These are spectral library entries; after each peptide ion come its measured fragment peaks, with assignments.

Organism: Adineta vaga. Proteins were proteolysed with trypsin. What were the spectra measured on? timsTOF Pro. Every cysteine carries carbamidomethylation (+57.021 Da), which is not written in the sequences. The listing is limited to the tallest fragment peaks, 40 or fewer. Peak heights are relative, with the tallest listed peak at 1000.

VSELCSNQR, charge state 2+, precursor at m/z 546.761
664.285	1000 <y5>
777.363	598 <y6>
592.361	464
993.445	428 <y8>
906.409	408 <y7>
504.253	400 <y4>
720.416	337
891.445	297
492.245	230
819.492	201
948.533	190
316.154	190 <b3>
666.277	189
647.247	177
825.449	175
537.755	153 <p-H2O 2+>
791.489	149
349.176	137
258.144	131
298.141	130 <b3-H2O>
993.419	123
389.188	113 <y6 2+>
270.192	103
383.233	96
618.379	96
587.220	91
758.371	88
886.430	87
539.311	85
820.484	83
920.523	82
503.282	82
316.111	79
418.233	78
477.271	76
498.222	74
888.397	72 <y7-H2O>
286.153	70 <y2-NH3>
454.234	69
524.775	67
Assignment confidence: 99%

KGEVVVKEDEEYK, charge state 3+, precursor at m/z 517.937
414.236	1000 <b4>
812.330	873 <y6>
940.431	826 <y7>
513.307	762 <b5>
683.289	567 <y5>
485.307	496 <a5>
310.176	487 <y2>
568.260	448 <y4>
612.372	444 <b6>
797.362	416
397.208	407 <b4-NH3>
621.819	387 <b11 2+>
512.266	377 <p-NH3 3+>
794.319	346 <y6-H2O>
496.280	344 <b5-NH3>
385.210	330 <GEVV internal>
386.246	276
1039.497	267 <y8>
292.164	265 <y2-H2O>
584.378	228 <a6>
468.283	210
471.225	190
713.354	189
922.415	185 <y7-H2O>
607.820	182
703.346	179 <b12 2+>
742.423	178
613.302	175 <b11-NH3 2+>
1041.503	170
503.163	159 <EDEE internal>
520.758	156
535.266	153
286.139	152 <GEV internal>
631.261	149
795.405	148
514.297	141
712.851	139
340.185	132
484.200	130
567.358	130
Assignment confidence: 99%

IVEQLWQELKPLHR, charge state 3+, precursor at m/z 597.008
704.373	1000
358.210	510
867.436	501
668.341	414
521.274	359
605.303	347
796.399	343
788.935	284 <y12 2+>
676.376	278
587.294	235
925.443	232
779.373	173
996.477	159
522.315	148 <y4>
838.470	127 <y13 2+>
660.383	104 <y10 2+>
839.445	96
518.272	93
780.426	90 <y12-NH3 2+>
603.847	89 <y9 2+>
293.115	78
724.919	78 <y11 2+ M+1>
715.902	76 <y11-NH3 2+>
1124.545	73
908.418	71
907.428	67
650.407	64 <y5>
724.419	63 <y11 2+>
1020.595	62 <y8>
1088.500	52
892.536	52 <y7>
796.367	52
577.307	45
261.158	45
498.744	44
646.373	42
340.198	42
442.288	42
470.261	40 <b4>
890.414	39
Assignment confidence: 99%